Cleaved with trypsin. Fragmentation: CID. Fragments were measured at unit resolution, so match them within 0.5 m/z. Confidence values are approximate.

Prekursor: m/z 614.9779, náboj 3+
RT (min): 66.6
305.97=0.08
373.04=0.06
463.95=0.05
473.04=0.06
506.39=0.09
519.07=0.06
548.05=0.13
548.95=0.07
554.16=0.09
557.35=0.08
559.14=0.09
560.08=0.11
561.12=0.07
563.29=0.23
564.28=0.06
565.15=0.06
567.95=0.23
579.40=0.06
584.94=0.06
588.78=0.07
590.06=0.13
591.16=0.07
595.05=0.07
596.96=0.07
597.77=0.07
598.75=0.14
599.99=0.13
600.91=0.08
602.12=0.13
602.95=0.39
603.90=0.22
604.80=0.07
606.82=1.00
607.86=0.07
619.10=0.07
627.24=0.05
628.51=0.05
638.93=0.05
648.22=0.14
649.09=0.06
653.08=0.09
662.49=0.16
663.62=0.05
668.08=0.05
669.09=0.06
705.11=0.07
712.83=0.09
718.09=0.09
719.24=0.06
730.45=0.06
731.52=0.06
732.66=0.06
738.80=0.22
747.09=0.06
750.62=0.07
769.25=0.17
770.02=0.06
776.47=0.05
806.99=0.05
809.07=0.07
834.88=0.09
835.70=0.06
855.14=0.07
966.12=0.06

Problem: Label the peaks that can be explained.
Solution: 305.97 y2 | 548.05 y4 | 619.10 y5 | 718.09 y6 | 598.75 y11^2+ | 705.11 b7 | 506.39 b10^2+ | 563.29 b11^2+ | 712.83 b14^2+ | 769.25 b15^2+ | 834.88 b16^2+ | 602.12 y5-17 | 554.16 b11-18^2+ | 648.22 b6 or b13^2+

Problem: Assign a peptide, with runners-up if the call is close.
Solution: GTTDC(+57.02)LGHVALVAELMR [99%]

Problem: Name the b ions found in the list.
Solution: b7, b10, b11, b14, b15 and b16.